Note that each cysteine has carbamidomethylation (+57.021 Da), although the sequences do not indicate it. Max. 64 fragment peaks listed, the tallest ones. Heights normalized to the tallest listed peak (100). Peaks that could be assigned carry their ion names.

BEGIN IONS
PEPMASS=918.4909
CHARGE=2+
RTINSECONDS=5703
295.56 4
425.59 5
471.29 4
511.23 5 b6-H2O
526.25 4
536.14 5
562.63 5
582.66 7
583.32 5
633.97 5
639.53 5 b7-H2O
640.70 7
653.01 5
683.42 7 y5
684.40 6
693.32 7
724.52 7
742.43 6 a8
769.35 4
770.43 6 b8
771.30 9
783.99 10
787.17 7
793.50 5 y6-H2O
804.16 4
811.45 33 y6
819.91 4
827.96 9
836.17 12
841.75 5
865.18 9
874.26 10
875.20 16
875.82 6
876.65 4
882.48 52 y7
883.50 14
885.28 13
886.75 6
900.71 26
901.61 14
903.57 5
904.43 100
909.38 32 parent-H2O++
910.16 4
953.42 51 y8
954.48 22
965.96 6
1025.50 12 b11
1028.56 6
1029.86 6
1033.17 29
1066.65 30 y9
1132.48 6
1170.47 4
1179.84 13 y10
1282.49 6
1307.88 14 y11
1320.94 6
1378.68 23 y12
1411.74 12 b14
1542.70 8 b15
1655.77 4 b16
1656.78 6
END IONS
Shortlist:
- MVGGIAQIIAAQEEMLR[Label:13C(6)] 99%
Chemical formula: C72[13C]6H136N22O24S2; Monoisotopic mass: 1834.9741 Da; Matched intensity: 40%; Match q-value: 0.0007; Taxon: Mus musculus; Measured neutral mass: 1834.967 Da; Order taken from the database: M1-I5

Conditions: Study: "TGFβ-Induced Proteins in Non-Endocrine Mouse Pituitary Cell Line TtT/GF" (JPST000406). Biological source: Mus musculus. Recorded for this sample: strain: TtT/GF; material: cultured cells; silac mix: vehicle (light) and TGFβ (heavy); fraction: fraction 5. Digestion was done with trypsin. Source instrument: LTQ Orbitrap. Fragment tolerance: 0.5 m/z.